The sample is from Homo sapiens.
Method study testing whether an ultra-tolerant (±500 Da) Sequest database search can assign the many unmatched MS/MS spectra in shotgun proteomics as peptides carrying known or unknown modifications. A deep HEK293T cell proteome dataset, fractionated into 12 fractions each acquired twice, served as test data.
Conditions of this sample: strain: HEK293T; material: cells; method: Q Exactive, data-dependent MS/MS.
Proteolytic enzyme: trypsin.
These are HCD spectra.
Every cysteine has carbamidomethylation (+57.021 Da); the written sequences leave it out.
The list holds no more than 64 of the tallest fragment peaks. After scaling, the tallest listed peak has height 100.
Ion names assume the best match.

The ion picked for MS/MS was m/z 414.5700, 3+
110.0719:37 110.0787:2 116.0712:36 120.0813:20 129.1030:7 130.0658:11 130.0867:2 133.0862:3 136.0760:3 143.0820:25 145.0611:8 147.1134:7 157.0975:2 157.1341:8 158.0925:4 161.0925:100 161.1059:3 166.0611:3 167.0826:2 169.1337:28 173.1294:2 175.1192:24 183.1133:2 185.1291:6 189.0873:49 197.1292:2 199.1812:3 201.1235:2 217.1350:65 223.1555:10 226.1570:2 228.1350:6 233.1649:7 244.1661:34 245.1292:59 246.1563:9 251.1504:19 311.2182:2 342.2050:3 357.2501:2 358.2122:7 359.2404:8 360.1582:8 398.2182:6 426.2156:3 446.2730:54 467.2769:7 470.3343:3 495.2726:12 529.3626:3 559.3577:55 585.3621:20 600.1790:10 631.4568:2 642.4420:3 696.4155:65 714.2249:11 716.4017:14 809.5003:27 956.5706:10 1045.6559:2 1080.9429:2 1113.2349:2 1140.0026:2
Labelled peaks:
m/z 110.07: imm. H
m/z 120.08: imm. F
m/z 157.13: int(IA-CO)
m/z 158.09: y1-NH3+
m/z 161.09: a2+
m/z 173.13: int(LS-CO)
m/z 175.12: y1+
m/z 183.11: int(LS-H2O)
m/z 185.13: int(IA)
m/z 189.09: b2+
m/z 201.12: int(LS)
m/z 217.14: int(PF-CO)
m/z 223.16: int(IH-CO)
m/z 245.13: int(PF)
m/z 246.16: y2+
m/z 251.15: int(IH)
m/z 358.21: int(PFI)
m/z 359.24: y3+
m/z 398.22: int(FIH)
m/z 446.27: y4+
m/z 495.27: int(PFIH)
m/z 559.36: y5+
m/z 696.42: y6+
m/z 809.50: y7+
m/z 956.57: y8+
Proposed peptide: TSPFIHLSIAR (fairly confident)
Modified residues: none | Precursor mass error: -3.7 ppm | Intensity explained: 69% | Source protein: Protein sidekick-1 (SDK1, Q7Z5N4) | Position in protein: 273-283 | Taxon: Homo sapiens | Precursor neutral mass: 1240.688 Da | Order not shown by the fragments: T1-S2